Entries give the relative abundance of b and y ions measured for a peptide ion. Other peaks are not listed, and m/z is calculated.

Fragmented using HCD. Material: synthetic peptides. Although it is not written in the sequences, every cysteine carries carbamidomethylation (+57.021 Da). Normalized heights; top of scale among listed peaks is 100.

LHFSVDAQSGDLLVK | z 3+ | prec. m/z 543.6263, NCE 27
147.113 12% y1
246.181 10% y2
251.150 19% b2
350.177 10% b6 2+
359.265 8% y3
366.219 8% y7 2+
385.695 24% b7 2+
398.219 10% b3
430.248 4% y8 2+
449.725 5% b8 2+
472.349 9% y4
485.251 10% b4
493.241 5% b9 2+
579.265 3% b11 2+
584.319 12% b5
587.376 6% y5
644.398 40% y6
699.346 60% b6
731.430 100% y7
770.383 32% b7
859.488 10% y8
898.442 8% b8
930.525 2% y9
1157.522 1% b11

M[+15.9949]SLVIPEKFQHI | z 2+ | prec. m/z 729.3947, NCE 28
235.075 23% b2
269.161 12% y2
348.159 38% b3
397.219 2% y3
401.216 1% y6 2+
447.227 40% b4
449.743 3% y7 2+
506.285 2% y8 2+
544.288 5% y4
555.819 1% y9 2+
560.311 9% b5
612.361 2% y10 2+
663.847 5% b11 2+
672.383 5% y5
801.425 2% y6
898.478 100% y7
1011.562 37% y8
1110.631 17% y9
1189.629 7% b10
1223.715 4% y10
1310.747 3% y11

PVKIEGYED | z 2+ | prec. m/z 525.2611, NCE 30
134.045 65% y1
197.128 43% b2
263.087 37% y2
325.223 24% b3
394.221 27% b7 2+
426.151 6% y3
438.307 20% b4
458.742 100% b8 2+
483.172 4% y4
567.350 31% b5
612.215 8% y5
624.372 16% b6
725.299 6% y6
787.435 73% b7
853.394 71% y7
916.477 20% b8
952.462 35% y8

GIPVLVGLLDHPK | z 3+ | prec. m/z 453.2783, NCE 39
147.113 21% y1
171.113 29% b2
191.116 2% y3 2+
244.166 100% y2
268.166 2% b3
305.171 7% y5 2+
361.713 1% y6 2+
367.234 21% b4
381.224 44% y3
439.758 2% y8 2+
480.318 5% b5
496.251 43% y4
579.386 6% b6
609.336 48% y5
722.420 10% y6
779.441 62% y7
878.509 33% y8
991.594 24% y9
1090.662 6% y10

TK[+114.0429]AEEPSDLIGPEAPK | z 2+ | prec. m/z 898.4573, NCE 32
147.113 4% y1
244.166 36% y2
315.203 13% y3
344.193 29% b2
415.230 26% b3
444.245 1% y4
541.298 27% y5
544.273 11% b4
562.303 2% y11 2+
598.320 77% y6
673.315 17% b5
711.404 18% y7
741.360 1% b13 2+
824.488 18% y8
847.933 2% y15 2+
939.515 6% y9
972.427 2% b8
1026.547 6% y10
1085.511 4% b9
1123.599 100% y11
1198.595 5% b10
1252.642 20% y12
1381.685 22% y13
1452.722 47% y14
1552.749 2% b14

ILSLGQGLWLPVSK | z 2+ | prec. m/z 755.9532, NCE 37
147.113 3% y1
227.175 27% b2
234.145 35% y2
314.207 15% b3
333.213 5% y3
430.266 100% y4
543.350 18% y5
669.393 1% b7
729.429 9% y6
842.513 2% y7
899.535 8% y8
1027.594 1% y9
1084.615 7% y10
1197.699 1% y11
1284.731 3% y12

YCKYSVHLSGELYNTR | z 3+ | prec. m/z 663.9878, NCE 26
175.119 4% y1
276.167 2% y2
324.101 49% b2
390.210 6% y3
452.196 6% b3
469.713 62% b7 2+
526.255 41% b8 2+
553.273 19% y4
569.771 20% b9 2+
595.302 24% y10 2+
598.282 6% b10 2+
644.836 4% y11 2+
662.803 17% b11 2+
666.357 18% y5
688.352 14% y12 2+
719.345 9% b12 2+
769.884 50% y13 2+
795.400 8% y6
801.360 11% b6
833.931 100% y14 2+
852.421 36% y7
913.946 17% y15 2+
938.419 10% b7
939.453 98% y8
1052.537 38% y9
1189.596 4% y10

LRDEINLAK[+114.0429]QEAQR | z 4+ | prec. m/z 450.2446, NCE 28
175.119 12% y1
257.635 7% b4 2+
270.192 3% b2
303.178 21% y2
314.177 9% b5 2+
371.198 14% b6 2+
374.215 31% y3
385.219 7% b3
427.740 3% b7 2+
437.230 31% y6 2+
472.749 49% y7 2+
503.257 40% y4
514.262 100% b4
529.291 27% y8 2+
584.328 3% b9 2+
586.313 18% y9 2+
627.346 35% b5
631.316 47% y5
648.357 1% b10 2+
741.389 46% b6
812.426 2% b13 2+
854.473 5% b7
873.454 11% y6
925.510 6% b8
944.491 14% y7

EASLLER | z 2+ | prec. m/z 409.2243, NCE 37
175.119 69% y1
201.087 6% b2
304.162 41% y2
417.246 100% y3
530.330 25% y4
617.362 46% y5
688.399 7% y6

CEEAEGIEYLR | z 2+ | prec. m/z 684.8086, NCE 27
175.119 17% y1
288.203 14% y2
290.081 80% b2
419.123 60% b3
451.266 17% y3
490.160 24% b4
540.272 2% y9 2+
580.309 37% y4
619.203 13% b5
693.393 12% y5
750.414 100% y6
879.457 69% y7
950.494 82% y8
1079.537 90% y9
1208.579 8% y10

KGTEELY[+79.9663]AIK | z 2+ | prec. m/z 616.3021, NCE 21
147.113 55% y1
186.124 6% b2
260.197 9% y2
287.171 5% b3
331.234 9% y3
416.214 14% b4
451.189 9% b7 2+
486.707 9% b8 2+
545.257 9% b5
574.264 9% y4
658.341 8% b6
687.348 12% y5
816.390 5% y6
901.370 10% b7
945.433 5% y7
972.407 40% b8
1046.481 12% y8
1085.491 100% b9
1103.502 83% y9

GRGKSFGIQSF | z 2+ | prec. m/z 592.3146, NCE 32
166.086 74% y1
214.130 9% b2
253.118 65% y2
271.151 2% b3
317.177 2% b6 2+
345.688 6% b7 2+
381.177 20% y3
399.246 18% b4
402.230 27% b8 2+
466.259 55% b9 2+
486.278 14% b5
494.261 1% y4
509.775 33% b10 2+
551.282 1% y5
633.347 25% b6
690.368 51% b7
698.351 1% y6
803.452 100% b8
931.511 50% b9
970.499 2% y9
1018.543 4% b10

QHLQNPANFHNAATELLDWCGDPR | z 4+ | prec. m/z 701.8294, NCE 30
175.119 4% y1
266.125 5% b2
272.172 100% y2
379.209 4% b3
395.669 3% y6 2+
444.220 9% y4
604.251 22% y5
621.310 5% b5
651.310 1% b11 2+
686.829 5% b12 2+
722.347 6% b13 2+
772.871 5% b14 2+
790.330 17% y6
837.393 26% b15 2+
877.899 1% y15 2+
893.935 15% b16 2+
905.357 23% y7
950.477 1% b17 2+
1007.990 8% b18 2+
1018.441 5% y8